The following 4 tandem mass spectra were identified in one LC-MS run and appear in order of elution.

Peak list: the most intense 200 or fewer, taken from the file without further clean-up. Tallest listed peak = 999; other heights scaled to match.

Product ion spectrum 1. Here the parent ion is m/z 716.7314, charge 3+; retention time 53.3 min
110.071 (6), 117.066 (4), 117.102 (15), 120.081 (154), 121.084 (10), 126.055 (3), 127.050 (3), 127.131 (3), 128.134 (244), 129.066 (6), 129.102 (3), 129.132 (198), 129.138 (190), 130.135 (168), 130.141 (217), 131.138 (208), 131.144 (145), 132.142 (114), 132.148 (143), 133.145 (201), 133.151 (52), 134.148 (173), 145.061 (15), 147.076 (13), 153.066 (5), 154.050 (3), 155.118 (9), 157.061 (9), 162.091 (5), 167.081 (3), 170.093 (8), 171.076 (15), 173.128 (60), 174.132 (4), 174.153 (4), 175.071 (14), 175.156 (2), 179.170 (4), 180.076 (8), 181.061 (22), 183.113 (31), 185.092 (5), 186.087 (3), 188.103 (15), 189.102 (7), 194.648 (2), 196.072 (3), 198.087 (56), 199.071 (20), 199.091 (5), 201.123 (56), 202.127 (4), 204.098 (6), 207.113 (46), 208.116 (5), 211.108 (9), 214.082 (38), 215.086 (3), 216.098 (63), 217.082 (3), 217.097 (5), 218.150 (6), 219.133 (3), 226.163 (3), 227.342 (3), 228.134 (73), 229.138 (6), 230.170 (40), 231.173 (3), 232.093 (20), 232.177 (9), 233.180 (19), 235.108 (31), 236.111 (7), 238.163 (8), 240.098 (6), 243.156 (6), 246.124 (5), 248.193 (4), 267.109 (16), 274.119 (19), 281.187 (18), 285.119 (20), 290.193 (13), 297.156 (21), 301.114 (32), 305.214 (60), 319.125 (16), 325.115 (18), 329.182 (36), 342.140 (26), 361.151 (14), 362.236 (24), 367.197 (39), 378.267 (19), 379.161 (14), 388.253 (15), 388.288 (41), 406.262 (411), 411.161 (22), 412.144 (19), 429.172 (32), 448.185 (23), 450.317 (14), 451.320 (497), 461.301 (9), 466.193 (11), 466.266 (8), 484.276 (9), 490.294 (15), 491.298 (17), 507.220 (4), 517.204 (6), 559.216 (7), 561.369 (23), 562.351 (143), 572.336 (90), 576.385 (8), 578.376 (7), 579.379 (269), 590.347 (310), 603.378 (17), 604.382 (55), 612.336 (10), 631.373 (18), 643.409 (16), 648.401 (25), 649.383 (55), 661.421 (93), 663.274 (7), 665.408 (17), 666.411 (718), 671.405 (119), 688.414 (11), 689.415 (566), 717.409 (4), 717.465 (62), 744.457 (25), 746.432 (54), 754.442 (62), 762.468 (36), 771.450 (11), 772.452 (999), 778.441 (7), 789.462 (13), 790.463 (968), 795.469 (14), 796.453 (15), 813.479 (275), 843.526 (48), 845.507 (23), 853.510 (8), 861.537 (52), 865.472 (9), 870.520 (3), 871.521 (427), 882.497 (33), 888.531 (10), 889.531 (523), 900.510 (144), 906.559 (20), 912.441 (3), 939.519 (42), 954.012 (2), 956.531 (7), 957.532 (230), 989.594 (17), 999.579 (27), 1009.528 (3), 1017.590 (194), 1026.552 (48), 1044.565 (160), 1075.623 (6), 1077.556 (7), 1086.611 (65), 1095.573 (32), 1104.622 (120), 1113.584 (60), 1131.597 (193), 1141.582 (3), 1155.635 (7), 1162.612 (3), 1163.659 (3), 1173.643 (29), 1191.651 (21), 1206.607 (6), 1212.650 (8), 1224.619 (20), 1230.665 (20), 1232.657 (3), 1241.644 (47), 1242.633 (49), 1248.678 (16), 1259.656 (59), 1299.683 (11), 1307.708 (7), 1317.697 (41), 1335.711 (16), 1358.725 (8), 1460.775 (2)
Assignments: 451.320 = y1 +K(tmtpro), 226.163 = y1++, 579.379 = y2 +Q, 290.193 = y2++, 666.411 = y3 +S, 813.479 = y4 +F, 900.510 = y5 +S, 957.532 = y6 +G, 1044.565 = y7 +S, 1131.597 = y8 +S, 1259.656 = y9 +Q, 1358.725 = y10 +V, 406.262 = b1 +(tmtpro)-T, 590.347 = b3 +PS, 689.415 = b4 +V, 790.463 = b5 +T, 889.531 = b6 +V, 1017.590 = b7 +Q, 1104.622 = b8 +S, 1191.651 = b9 +S, 1248.678 = b10 +G, 1335.711 = b11 +S, 561.369 = y2-H2O, 648.401 = y3-H2O, 649.383 = y3-NH3, 795.469 = y4-H2O, 796.453 = y4-NH3, 882.497 = y5-H2O, 939.519 = y6-H2O, 1026.552 = y7-H2O, 1113.584 = y8-H2O, 1241.644 = y9-H2O, 1242.633 = y9-NH3, 572.336 = b3-H2O, 671.405 = b4-H2O, 772.452 = b5-H2O, 871.521 = b6-H2O, 999.579 = b7-H2O, 1086.611 = b8-H2O, 1173.643 = b9-H2O, 1230.665 = b10-H2O, 1317.697 = b11-H2O, 378.267 = a1, 562.351 = a3, 661.421 = a4, 762.468 = a5, 861.537 = a6, 989.594 = a7, 1163.659 = a9, 1307.708 = a11, 117.066 = int(SG-CO), 127.050 = int(SG-H2O), 145.061 = int(SG), 147.076 = int(SS-CO), 157.061 = int(SS-H2O), 167.081 = int(PS-H2O), 173.128 = int(VT-CO), 175.071 = int(SS), 183.113 = int(VT-H2O), 185.092 = int(PS), 188.103 = int(QS-CO), 198.087 = int(QS-H2O), 201.123 = int(VT), 207.113 = int(SF-CO), 214.082 = int(SSG-H2O), 216.098 = int(QS), 217.097 = int(SF-H2O), 228.134 = int(VQ), 232.093 = int(SSG), 235.108 = int(SF), 319.125 = int(SSGS), 329.182 = int(TVQ), 379.161 = int(SGSF), 484.276 = int(PSVTV), 612.336 = int(PSVTVQ), 120.081 = Imm-F, 305.214 = tag ion, 127.131 = reporter, 128.134 = reporter, 129.132 = reporter, 129.138 = reporter, 130.135 = reporter, 130.141 = reporter, 131.138 = reporter, 131.144 = reporter, 132.142 = reporter, 132.148 = reporter, 133.145 = reporter, 133.151 = reporter, 134.148 = reporter, 121.084 = Imm-F isotope, 174.132 = int(VT-CO) isotope, 199.091 = int(QS-H2O) isotope, 202.127 = int(VT) isotope, 208.116 = int(SF-CO) isotope, 215.086 = int(SSG-H2O) isotope, 229.138 = int(VQ) isotope, 236.111 = int(SF) isotope
What it could be:
1. (tmtpro)-TPSVTVQSSGSFSQK(tmtpro) | 99%
Modifications: a TMTpro tag on the N-terminus and a TMTpro tag on K15; Precursor error: +0.2 ppm

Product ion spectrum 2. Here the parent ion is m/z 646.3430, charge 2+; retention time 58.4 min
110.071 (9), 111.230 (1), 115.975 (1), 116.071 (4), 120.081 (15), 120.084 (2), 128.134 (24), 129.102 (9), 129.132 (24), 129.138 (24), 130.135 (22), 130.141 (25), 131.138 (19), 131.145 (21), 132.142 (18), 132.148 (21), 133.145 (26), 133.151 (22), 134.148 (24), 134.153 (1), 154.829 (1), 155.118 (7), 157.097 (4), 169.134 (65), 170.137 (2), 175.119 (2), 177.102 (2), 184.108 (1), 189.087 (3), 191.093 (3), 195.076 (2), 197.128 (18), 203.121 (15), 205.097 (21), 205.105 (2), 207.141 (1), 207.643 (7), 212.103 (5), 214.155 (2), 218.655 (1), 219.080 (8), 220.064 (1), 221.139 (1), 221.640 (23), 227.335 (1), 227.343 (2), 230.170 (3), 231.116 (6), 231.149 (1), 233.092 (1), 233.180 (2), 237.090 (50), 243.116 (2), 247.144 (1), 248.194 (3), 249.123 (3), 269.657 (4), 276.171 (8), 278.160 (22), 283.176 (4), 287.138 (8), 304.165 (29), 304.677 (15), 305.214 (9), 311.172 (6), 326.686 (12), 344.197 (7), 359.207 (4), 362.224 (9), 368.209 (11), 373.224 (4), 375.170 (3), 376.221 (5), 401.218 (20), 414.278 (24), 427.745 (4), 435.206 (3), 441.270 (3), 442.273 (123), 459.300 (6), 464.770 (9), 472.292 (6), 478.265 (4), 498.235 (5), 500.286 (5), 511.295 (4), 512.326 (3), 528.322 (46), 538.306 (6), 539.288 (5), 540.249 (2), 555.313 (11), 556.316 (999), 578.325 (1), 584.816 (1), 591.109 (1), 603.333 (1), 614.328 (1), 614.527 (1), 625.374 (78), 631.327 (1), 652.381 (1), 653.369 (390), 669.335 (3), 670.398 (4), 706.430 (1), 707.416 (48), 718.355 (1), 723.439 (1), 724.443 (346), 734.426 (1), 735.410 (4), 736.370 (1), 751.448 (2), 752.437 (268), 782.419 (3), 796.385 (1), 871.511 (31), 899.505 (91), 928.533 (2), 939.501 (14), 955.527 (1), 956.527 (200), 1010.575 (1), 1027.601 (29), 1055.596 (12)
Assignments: 237.090 = y2 +MS, 540.249 = y5 +FGV, 736.370 = y7 +PV, 442.273 = b1 +(tmtpro)-H, 556.316 = b2 +N, 653.369 = b3 +P, 752.437 = b4 +V, 899.505 = b5 +F, 956.527 = b6 +G, 1055.596 = b7 +V, 219.080 = y2-H2O, 375.170 = y4-H2O, 718.355 = y7-H2O, 538.306 = b2-H2O, 539.288 = b2-NH3, 734.426 = b4-H2O, 735.410 = b4-NH3, 368.209 = b4-NH3++, 939.501 = b6-NH3, 584.816 = b8-H2O++, 414.278 = a1, 528.322 = a2, 625.374 = a3, 724.443 = a4, 871.511 = a5, 928.533 = a6, 1027.601 = a7, 129.102 = int(GV-CO), 157.097 = int(GV), 169.134 = int(PV-CO), 177.102 = int(FG-CO), 184.108 = int(NP-CO), 197.128 = int(PV), 203.121 = int(VM-CO), 205.097 = int(FG), 212.103 = int(NP), 231.116 = int(VM), 247.144 = int(VF), 304.165 = int(VFG), 311.172 = int(NPV), 344.197 = int(PVF), 401.218 = int(PVFG), 435.206 = int(FGVM), 500.286 = int(PVFGV), 631.327 = int(PVFGVM), 110.071 = Imm-H, 120.081 = Imm-F, 305.214 = tag ion, 128.134 = reporter, 129.132 = reporter, 129.138 = reporter, 130.135 = reporter, 130.141 = reporter, 131.138 = reporter, 131.145 = reporter, 132.142 = reporter, 132.148 = reporter, 133.145 = reporter, 133.151 = reporter, 134.148 = reporter, 134.153 = reporter, 170.137 = int(PV-CO) isotope
What it could be:
1. (tmtpro)-HNPVFGVMS | 99%
Modifications: a TMTpro tag on the N-terminus; Precursor error: -0.1 ppm

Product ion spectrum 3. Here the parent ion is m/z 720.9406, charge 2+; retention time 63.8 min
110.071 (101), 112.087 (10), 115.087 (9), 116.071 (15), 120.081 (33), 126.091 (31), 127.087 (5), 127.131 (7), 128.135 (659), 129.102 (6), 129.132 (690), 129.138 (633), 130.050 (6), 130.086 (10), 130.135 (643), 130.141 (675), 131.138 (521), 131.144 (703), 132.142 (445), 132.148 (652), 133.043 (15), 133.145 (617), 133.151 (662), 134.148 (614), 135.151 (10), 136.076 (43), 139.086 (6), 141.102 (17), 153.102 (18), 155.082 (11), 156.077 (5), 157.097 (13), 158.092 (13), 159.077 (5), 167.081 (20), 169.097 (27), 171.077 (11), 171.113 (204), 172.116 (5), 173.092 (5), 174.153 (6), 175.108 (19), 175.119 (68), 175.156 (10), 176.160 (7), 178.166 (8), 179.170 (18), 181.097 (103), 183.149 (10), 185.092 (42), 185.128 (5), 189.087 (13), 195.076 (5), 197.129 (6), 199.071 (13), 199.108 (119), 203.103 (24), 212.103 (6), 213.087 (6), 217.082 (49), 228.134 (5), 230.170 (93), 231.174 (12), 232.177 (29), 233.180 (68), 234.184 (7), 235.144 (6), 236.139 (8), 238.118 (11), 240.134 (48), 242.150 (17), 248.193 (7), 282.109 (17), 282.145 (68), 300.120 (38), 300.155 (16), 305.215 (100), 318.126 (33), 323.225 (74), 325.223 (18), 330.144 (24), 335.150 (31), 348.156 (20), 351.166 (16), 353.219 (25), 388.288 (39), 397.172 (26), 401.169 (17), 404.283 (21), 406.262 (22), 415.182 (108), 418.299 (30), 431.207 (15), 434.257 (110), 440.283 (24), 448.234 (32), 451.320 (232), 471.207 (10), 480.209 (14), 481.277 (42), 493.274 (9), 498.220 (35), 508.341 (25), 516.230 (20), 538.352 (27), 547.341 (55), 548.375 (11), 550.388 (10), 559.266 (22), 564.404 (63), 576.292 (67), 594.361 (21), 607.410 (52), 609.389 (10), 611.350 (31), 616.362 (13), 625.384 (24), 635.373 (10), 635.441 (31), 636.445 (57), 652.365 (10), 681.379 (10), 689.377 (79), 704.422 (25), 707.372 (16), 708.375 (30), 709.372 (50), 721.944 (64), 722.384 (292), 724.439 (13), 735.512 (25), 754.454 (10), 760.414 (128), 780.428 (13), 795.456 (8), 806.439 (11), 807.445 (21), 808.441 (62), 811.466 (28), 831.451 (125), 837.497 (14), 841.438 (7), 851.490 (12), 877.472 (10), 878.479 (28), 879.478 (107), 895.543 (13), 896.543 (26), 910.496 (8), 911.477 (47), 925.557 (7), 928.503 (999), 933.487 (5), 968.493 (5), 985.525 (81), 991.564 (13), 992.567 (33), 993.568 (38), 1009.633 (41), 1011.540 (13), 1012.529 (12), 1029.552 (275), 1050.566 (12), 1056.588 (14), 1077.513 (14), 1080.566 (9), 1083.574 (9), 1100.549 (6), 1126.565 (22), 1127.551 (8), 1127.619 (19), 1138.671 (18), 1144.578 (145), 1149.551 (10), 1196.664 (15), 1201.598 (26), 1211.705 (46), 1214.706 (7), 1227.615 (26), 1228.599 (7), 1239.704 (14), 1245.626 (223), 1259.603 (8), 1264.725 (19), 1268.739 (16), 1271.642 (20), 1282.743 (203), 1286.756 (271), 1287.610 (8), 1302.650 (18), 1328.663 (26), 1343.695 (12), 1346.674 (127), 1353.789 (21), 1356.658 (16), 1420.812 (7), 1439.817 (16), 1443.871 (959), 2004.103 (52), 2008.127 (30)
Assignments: 451.320 = y1 +K(tmtpro), 564.404 = y2 +I, 635.441 = y3 +A, 434.257 = b1 +(tmtpro)-E, 547.341 = b2 +I, 707.372 = b3 +C(cam), 806.439 = b4 +V, 877.472 = b5 +A, 406.262 = a1, 133.043 = Imm-C(cam), 305.215 = tag ion, 127.131 = reporter, 128.135 = reporter, 129.132 = reporter, 129.138 = reporter, 130.135 = reporter, 130.141 = reporter, 131.138 = reporter, 131.144 = reporter, 132.142 = reporter, 132.148 = reporter, 133.145 = reporter, 133.151 = reporter, 134.148 = reporter, 135.151 = reporter
What it could be:
1. (tmtpro)-EIC(cam)VAIK(tmtpro) | 90%
Modifications: a TMTpro tag on the N-terminus, carbamidomethylation on C3 and a TMTpro tag on K7; Precursor error: -0.0 ppm; Taxon: Rattus norvegicus

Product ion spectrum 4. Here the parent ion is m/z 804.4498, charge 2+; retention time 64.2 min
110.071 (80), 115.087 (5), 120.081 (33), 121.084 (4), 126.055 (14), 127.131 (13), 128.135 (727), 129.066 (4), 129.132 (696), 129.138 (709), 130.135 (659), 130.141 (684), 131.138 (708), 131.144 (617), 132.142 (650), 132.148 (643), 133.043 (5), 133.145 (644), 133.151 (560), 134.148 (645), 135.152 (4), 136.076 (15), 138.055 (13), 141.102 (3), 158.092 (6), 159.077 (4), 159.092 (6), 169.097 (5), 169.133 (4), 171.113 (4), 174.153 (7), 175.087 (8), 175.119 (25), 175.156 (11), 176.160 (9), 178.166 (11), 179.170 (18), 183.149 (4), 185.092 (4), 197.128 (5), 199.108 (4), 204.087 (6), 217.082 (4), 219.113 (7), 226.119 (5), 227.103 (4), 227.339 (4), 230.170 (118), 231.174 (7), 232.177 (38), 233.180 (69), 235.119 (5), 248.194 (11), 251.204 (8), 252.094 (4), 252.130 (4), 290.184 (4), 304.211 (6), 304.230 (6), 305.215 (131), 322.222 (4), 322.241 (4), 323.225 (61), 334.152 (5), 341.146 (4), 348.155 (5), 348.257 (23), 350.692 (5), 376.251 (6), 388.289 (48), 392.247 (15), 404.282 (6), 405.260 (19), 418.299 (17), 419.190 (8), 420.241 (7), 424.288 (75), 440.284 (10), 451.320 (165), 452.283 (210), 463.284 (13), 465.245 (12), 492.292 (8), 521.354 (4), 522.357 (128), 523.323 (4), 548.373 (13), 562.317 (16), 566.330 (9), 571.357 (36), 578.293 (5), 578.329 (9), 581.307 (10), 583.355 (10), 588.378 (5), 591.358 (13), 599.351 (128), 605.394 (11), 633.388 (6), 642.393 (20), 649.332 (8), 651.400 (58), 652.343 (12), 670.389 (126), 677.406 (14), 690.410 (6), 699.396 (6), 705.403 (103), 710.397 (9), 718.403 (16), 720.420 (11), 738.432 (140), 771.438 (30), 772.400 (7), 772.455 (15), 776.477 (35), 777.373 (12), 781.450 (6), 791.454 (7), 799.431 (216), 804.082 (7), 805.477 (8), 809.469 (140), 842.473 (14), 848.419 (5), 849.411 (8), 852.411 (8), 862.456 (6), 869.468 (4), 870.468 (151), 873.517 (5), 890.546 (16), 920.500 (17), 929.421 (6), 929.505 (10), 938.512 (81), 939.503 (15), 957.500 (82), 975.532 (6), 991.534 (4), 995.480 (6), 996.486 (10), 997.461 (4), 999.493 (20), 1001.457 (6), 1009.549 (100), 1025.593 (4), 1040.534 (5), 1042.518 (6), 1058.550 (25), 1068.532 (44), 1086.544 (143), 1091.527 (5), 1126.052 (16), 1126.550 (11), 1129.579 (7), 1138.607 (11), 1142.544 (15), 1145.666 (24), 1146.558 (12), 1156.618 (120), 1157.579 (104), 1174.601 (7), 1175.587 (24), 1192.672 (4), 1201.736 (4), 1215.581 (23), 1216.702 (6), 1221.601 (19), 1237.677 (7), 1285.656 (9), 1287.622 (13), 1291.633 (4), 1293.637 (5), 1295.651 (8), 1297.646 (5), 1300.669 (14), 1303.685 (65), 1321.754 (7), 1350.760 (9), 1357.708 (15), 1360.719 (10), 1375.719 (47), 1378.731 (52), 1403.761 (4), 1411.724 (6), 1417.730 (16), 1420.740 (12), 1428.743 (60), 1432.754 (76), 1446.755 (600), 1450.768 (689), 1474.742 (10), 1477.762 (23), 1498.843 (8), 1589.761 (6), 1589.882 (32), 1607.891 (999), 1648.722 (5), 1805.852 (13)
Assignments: 451.320 = y1 +K(tmtpro), 522.357 = y2 +A, 651.400 = y3 +E, 738.432 = y4 +S, 809.469 = y5 +A, 938.512 = y6 +E, 1009.549 = y7 +A, 1156.618 = y8 +F, 452.283 = b1 +(tmtpro)-F, 599.351 = b2 +F, 670.389 = b3 +A, 799.431 = b4 +E, 870.468 = b5 +A, 957.500 = b6 +S, 1086.544 = b7 +E, 1157.579 = b8 +A, 633.388 = y3-H2O, 720.420 = y4-H2O, 791.454 = y5-H2O, 920.500 = y6-H2O, 991.534 = y7-H2O, 1138.607 = y8-H2O, 1068.532 = b7-H2O, 424.288 = a1, 571.357 = a2, 642.393 = a3, 771.438 = a4, 842.473 = a5, 929.505 = a6, 1058.550 = a7, 1129.579 = a8, 1607.891 = p, 348.155 = int(FAE), 419.190 = int(FAEA), 120.081 = Imm-F, 305.215 = tag ion, 127.131 = reporter, 128.135 = reporter, 129.132 = reporter, 129.138 = reporter, 130.135 = reporter, 130.141 = reporter, 131.138 = reporter, 131.144 = reporter, 132.142 = reporter, 132.148 = reporter, 133.145 = reporter, 133.151 = reporter, 134.148 = reporter, 135.152 = reporter, 121.084 = Imm-F isotope
What it could be:
1. (tmtpro)-FFAEASEAK(tmtpro) | 99%
Modifications: a TMTpro tag on the N-terminus and a TMTpro tag on K9; Precursor error: -0.1 ppm; Taxon: Rattus norvegicus

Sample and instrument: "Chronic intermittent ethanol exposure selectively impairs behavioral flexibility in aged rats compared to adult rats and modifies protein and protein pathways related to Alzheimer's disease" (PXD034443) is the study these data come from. Source species: Rattus norvegicus. Experimental condition: material: hippocampus; time: aged (70 weeks old at start); tmt mix: ethanol gavage and water gavage rats; fraction: 7. The enzyme used for digestion was trypsin. The data come from Q Exactive HF.